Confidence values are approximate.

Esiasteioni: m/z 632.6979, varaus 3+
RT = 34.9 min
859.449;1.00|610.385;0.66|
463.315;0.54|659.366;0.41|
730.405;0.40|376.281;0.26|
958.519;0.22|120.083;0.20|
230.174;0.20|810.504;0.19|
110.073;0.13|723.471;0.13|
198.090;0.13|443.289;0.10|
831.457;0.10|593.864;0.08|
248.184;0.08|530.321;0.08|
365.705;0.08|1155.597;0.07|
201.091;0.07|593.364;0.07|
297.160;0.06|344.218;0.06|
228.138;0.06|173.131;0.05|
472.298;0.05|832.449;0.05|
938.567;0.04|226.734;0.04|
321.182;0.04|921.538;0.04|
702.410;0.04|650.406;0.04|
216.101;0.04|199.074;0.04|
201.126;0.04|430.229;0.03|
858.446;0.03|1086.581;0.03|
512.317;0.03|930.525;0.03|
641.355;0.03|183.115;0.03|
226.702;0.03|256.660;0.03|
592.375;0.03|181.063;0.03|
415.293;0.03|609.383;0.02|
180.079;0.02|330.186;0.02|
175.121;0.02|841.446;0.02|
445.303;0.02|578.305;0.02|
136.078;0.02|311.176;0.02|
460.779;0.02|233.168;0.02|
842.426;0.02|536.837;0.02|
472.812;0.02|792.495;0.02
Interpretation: [+229.1629]-NVSEAEVQSLFSK[+229.1629]
Chance of being right: 99%
Mods: a TMT 6/10/11-plex tag on the N-terminus and a TMT 6/10/11-plex tag on K13
Monoisotopic mass: 1895.0406 Da
Bond coverage: 12 of 12
Residues the ladder does not order: none
Fragment ions: 376.281 = y1 | 463.315 = y2 | 610.385 = y3 | 723.471 = y4 | 810.504 = y5 | 938.567 = y6 | 344.218 = b1 | 443.289 = b2 | 530.321 = b3 | 659.366 = b4 | 730.405 = b5 | 859.449 = b6 | 958.519 = b7 | 1086.581 = b8 | 445.303 = y2-H2O | 592.375 = y3-H2O | 593.364 = y3-NH3 | 792.495 = y5-H2O | 921.538 = y6-NH3 | 460.779 = y6-H2O^2+ | 641.355 = b4-H2O | 841.446 = b6-H2O | 842.426 = b6-NH3 | 1155.597 = b9-H2O | 415.293 = a2 | 702.410 = a5 | 831.457 = a6 | 930.525 = a7 | 173.131 = internal SL-CO | 183.115 = internal SL-H2O | 198.090 = internal QS-H2O | 201.091 = internal EA | 201.126 = internal SL | 216.101 = internal QS | 228.138 = internal VQ | 120.083 = immonium F | 230.174 = intact tag | 832.449 = a6 M+1

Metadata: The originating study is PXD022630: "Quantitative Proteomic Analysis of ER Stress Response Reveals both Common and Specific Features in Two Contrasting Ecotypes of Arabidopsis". The sample material stems from Arabidopsis thaliana. The sample: material: whole seedlings. Proteins were digested with trypsin. Note that the data were acquired on Q Exactive with HCD fragmentation.